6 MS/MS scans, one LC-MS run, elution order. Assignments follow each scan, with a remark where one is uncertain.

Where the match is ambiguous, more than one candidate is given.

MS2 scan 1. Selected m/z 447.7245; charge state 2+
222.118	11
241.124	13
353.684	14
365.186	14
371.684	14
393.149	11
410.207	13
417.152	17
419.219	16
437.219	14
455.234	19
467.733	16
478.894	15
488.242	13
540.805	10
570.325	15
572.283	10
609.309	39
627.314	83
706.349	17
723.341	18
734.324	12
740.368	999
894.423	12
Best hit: not identified

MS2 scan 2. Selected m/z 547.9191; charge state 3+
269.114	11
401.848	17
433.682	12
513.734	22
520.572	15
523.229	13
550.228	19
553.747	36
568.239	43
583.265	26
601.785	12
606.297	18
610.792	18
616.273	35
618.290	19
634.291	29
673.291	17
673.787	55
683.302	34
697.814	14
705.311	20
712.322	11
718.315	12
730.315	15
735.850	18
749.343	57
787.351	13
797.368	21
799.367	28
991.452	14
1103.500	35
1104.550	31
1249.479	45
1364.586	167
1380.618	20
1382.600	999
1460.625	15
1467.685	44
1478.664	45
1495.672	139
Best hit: no confident match

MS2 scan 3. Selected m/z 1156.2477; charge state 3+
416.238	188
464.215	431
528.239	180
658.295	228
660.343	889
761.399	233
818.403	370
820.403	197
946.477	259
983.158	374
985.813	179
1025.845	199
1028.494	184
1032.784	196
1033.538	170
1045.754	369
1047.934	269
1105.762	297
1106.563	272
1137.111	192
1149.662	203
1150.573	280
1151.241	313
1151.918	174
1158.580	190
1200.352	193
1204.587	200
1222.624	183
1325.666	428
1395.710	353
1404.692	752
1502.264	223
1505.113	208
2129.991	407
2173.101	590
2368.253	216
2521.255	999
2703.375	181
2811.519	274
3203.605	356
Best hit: EEIPPADLSDQVPDTESETKILLQGTPVAQM[+15.9949]V [0.60]
Peak annotations: y4 at 464.215; y6 at 660.343; y7 at 761.399; y8 at 818.403; y9 at 946.477; parent-17^3 at 1150.573; b22^2 at 1204.587; b28^2 at 1502.264; y20 at 2173.101; b23 at 2521.255

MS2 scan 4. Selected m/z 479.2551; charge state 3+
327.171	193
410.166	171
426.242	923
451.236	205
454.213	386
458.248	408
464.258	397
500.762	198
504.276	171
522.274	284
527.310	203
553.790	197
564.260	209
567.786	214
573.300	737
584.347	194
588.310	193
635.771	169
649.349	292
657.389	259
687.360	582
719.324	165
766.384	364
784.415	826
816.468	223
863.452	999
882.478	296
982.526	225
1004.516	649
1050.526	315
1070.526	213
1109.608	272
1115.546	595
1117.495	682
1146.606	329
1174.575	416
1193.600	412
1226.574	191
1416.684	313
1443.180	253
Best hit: GPRFPPPNFPGPR [0.90]
Backbone bonds with an ion: 5 of 12
Peak annotations: y4 at 426.242; b4 at 458.248; y6 at 687.360; y7 at 784.415; b8 at 863.452; b11-18 at 1146.606

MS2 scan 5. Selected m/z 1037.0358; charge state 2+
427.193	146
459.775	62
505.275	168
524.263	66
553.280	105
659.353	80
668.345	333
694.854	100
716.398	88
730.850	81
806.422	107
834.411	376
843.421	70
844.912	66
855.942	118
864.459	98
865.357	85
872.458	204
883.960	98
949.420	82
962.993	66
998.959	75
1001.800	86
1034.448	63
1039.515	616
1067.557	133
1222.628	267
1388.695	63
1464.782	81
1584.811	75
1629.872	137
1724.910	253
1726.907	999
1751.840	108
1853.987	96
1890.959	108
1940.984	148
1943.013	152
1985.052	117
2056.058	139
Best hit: QAFPPPNVPGPRFPPPNFP [0.60]
Peak annotations: b4-17 at 427.193; int. PPPNV at 505.275; int. PPPNF at 553.280; y6 at 668.345; b13-17^2 at 694.854; b8-17 at 834.411; y11 at 1222.628; b13-17 at 1388.695; y15 at 1629.872; y16 at 1726.907; b18-17 at 1940.984

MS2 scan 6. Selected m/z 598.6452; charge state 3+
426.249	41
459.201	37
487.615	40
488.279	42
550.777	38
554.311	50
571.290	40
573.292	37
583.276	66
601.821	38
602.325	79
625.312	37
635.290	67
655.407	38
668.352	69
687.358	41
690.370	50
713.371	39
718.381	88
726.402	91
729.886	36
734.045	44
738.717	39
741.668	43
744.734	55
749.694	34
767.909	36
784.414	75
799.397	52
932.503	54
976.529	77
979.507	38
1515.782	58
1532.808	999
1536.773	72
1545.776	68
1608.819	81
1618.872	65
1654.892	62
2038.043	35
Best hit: NFPGPRFPPPNFPGPR [0.80]
Peak annotations: y4 at 426.249; y6 at 687.358; y13^2 at 718.381; y7 at 784.414; b7-17 at 799.397; y14-17 at 1515.782; y14 at 1532.808

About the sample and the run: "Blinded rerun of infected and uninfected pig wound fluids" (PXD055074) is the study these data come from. Sample: Sus scrofa domesticus. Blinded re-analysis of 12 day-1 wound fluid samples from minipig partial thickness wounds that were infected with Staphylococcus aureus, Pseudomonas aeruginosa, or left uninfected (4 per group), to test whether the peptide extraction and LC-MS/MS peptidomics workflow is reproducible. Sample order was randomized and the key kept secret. Conditions of this sample: material: wound fluid from dressing; time: 24 hours post infection (day 1); extract: endogenous peptides (30 kDa filtrate). For digestion, trypsin was used. MS/MS acquired on timsTOF HT.